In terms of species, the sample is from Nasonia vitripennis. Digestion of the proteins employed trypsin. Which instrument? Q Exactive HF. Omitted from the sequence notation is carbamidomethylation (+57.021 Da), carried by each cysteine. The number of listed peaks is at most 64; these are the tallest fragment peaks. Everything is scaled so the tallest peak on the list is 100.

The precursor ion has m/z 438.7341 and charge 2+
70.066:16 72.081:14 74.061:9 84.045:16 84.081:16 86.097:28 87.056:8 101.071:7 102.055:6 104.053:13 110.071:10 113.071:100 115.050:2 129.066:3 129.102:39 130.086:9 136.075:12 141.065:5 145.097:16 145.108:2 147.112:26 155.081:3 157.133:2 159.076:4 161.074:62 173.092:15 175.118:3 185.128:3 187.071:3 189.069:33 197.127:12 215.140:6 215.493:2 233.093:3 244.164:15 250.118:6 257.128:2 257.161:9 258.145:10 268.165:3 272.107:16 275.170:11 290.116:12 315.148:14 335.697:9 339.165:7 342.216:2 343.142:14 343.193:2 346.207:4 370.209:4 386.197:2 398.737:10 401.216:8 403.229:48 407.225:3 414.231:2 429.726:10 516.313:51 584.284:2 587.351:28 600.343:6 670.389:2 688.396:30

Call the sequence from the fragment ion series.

The neutral mass of the precursor (m/z 438.7341, 2+) is 875.454 Da.

y-ion series, C-terminus onward, starting at 19.018 (water plus a proton):
y1 147.112: +128.094 = K
y2 275.170: +128.058 = Q
y3 346.207: +71.037 = A
y4 403.229: +57.022 = G
y5 516.313: +113.084 = L/I
y6 587.351: +71.038 = A
y7 688.396: +101.045 = T
MH+ exceeds the last y ion by 188.06, corresponding to a gap consistent with G + M, or S + T

The b ladder begins at 1.007 (a proton) and is read from the N-terminus:
b2 189.069: +188.062 = a gap consistent with G + M, or S + T
b3 290.116: +101.047 = T

So far the sequence reads {188.062}TALGAQK, with masses in place of the unread parts. Any L could be I.

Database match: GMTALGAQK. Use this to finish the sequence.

GM weighs 188.062, for the gap of 188.062.
Its calculated mass is 875.453 Da, and the precursor gives 875.454.

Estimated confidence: 0.99
Fragment annotation: Imm-T (74.061); Imm-Q-NH3 (84.045); Imm-K-NH3 (84.081); Imm-L/I (86.097); Imm-Q (101.071); Imm-M (104.053); int GA (129.066); y1-H2O (129.102); y1-NH3 (130.086); int TA-CO (145.097); y1 (147.112); int TA-H2O (155.081); int AL-CO (157.133); a2 (161.074); int TA (173.092); int AL (185.128); b2 (189.069); int MT (233.093); y2-H2O (257.161); y2-NH3 (258.145); b3-H2O (272.107); y2 (275.170); b3 (290.116); y7-H2O^2 (335.697); b4-H2O (343.142); y3 (346.207); int LGAQ (370.209); y8-H2O^2 (401.216); y4 (403.229); prec-H2O^2 (429.726); y5 (516.313); b7-H2O (584.284); y6 (587.351); y7-H2O (670.389); y7 (688.396)